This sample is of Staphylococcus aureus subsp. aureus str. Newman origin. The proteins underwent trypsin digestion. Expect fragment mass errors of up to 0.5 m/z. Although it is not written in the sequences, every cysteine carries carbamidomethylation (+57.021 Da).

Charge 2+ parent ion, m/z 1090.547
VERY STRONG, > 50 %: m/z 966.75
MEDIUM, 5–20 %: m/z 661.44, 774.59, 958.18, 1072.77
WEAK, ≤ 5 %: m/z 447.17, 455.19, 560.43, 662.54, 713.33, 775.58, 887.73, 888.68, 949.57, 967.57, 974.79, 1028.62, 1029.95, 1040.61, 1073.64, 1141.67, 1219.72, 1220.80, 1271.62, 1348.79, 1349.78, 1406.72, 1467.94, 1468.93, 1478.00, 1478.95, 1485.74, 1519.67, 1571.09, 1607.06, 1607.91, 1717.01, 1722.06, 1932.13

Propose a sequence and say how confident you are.
TFPNNEEEFNAILTLSVNK
Confidence: 99%

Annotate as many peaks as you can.
y4 at 447.17 | y5 at 560.43 | y6 at 661.44 | y6 iso1 at 662.54 | y7 at 774.59 | y7 iso1 at 775.58 | y8 at 887.73 | y8 iso1 at 888.68 | y17++ at 966.75 | y10 at 1072.77 | y10 iso1 at 1073.64 | y11 at 1219.72 | y11 iso1 at 1220.80 | y12 at 1348.79 | y12 iso1 at 1349.78 | b12 at 1406.72 | y13 at 1478.00 | y13 iso1 at 1478.95

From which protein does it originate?
Uncharacterized protein (GZ130_12730, A0ABD6JJJ6), residues 52 to 70 (shared; other genes: 9).

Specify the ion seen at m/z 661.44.
The peak at m/z 661.44 belongs to y6, i.e. the last 6 residues (TLSVNK), charge 1+.

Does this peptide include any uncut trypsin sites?
No, none.

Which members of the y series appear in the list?
y4, y5, y6, y7, y8, y10, y11, y12, y13 and y17.